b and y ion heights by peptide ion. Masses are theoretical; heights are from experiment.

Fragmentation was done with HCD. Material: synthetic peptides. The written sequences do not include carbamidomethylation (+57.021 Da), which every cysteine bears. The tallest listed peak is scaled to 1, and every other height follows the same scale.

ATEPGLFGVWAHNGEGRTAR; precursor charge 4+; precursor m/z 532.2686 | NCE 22
```
173.09, 0.07 b2
280.67, 0.01 y5++
302.13, 0.03 b3
418.87, 0.02 y11+++
470.90, 0.08 y13+++
499.25, 0.01 y9++
519.93, 0.10 y14+++
534.77, 0.01 y10++
576.63, 0.05 y16+++
608.98, 1.00 y17+++
627.81, 0.04 y11++
651.99, 0.08 y18+++
705.85, 0.04 y13++
779.39, 0.02 y14++
864.44, 0.01 y16++
```

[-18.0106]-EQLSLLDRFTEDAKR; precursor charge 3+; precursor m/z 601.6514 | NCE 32
```
175.12, 0.16 y1
187.63, 0.02 y3++
240.10, 0.40 b2
303.21, 0.01 y2
353.18, 0.15 b3
374.25, 0.15 y3
440.21, 0.11 b4
489.28, 0.06 y4
511.77, 0.15 y8++
553.30, 0.02 b5
569.29, 0.30 y9++
593.32, 0.04 b10++
618.32, 0.08 y5
625.83, 0.65 y10++
682.37, 0.51 y11++
719.37, 0.05 y6
725.89, 1.00 y12++
782.43, 0.29 y13++
866.44, 0.03 y7
```

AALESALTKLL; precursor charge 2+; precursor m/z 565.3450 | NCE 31
```
132.10, 0.38 y1
143.08, 0.39 b2
245.19, 0.44 y2
256.17, 0.57 b3
373.28, 0.33 y3
385.21, 0.30 b4
443.26, 0.27 b9++
472.24, 0.15 b5
474.33, 0.37 y4
494.31, 0.21 y9++
543.28, 0.13 b6
587.41, 0.35 y5
656.36, 0.22 b7
658.45, 0.28 y6
745.48, 1.00 y7
757.41, 0.32 b8
874.52, 0.73 y8
885.50, 0.20 b9
987.61, 0.22 y9
998.59, 0.24 b10
```

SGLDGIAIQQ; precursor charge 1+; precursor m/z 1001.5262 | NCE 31
```
258.14, 0.13 b3
275.14, 0.51 y2
373.17, 0.33 b4
388.22, 0.11 y3
430.19, 0.41 b5
459.26, 0.18 y4
543.28, 0.47 b6
614.31, 1.00 b7
727.40, 0.17 b8
```

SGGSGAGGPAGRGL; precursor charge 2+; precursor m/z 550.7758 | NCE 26
```
145.06, 0.09 b2
189.12, 0.02 y2
202.08, 0.08 b3
289.11, 0.10 b4
314.18, 0.02 y7++
345.22, 0.03 y3
346.14, 0.05 b5
402.25, 0.27 y4
406.72, 0.04 y10++
417.17, 0.17 b6
450.24, 0.10 y11++
456.72, 0.05 b12++
473.28, 0.04 y5
478.75, 0.10 y12++
485.23, 0.06 b13++
507.26, 0.03 y13++
531.22, 0.07 b8
570.34, 0.49 y6
627.36, 0.37 y7
684.38, 1.00 y8
699.31, 0.04 b10
755.42, 0.26 y9
812.44, 0.36 y10
899.47, 0.07 y11
956.49, 0.04 y12
```

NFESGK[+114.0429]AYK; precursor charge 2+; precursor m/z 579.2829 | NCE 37
```
147.11, 0.25 y1
262.12, 0.28 b2
310.18, 0.24 y2
381.21, 0.36 y3
391.16, 0.22 b3
522.26, 0.01 y8++
623.35, 0.16 y4
680.37, 0.33 y5
767.40, 1.00 y6
896.45, 0.64 y7
1043.52, 0.08 y8
```

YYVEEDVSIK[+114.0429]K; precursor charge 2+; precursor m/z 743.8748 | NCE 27
```
147.11, 0.08 y1
327.13, 1.00 b2
389.25, 0.29 y2
426.20, 0.22 b3
466.76, 0.01 y7++
502.33, 0.09 y3
531.28, 0.02 y8++
555.24, 0.09 b4
580.81, 0.22 y9++
589.37, 0.37 y4
662.34, 0.12 y10++
684.29, 0.03 b5
688.44, 0.20 y5
799.31, 0.08 b6
803.46, 0.34 y6
898.38, 0.04 b7
932.50, 0.51 y7
1061.55, 0.98 y8
1160.62, 0.98 y9
1323.68, 0.07 y10
1340.64, 0.03 b10
```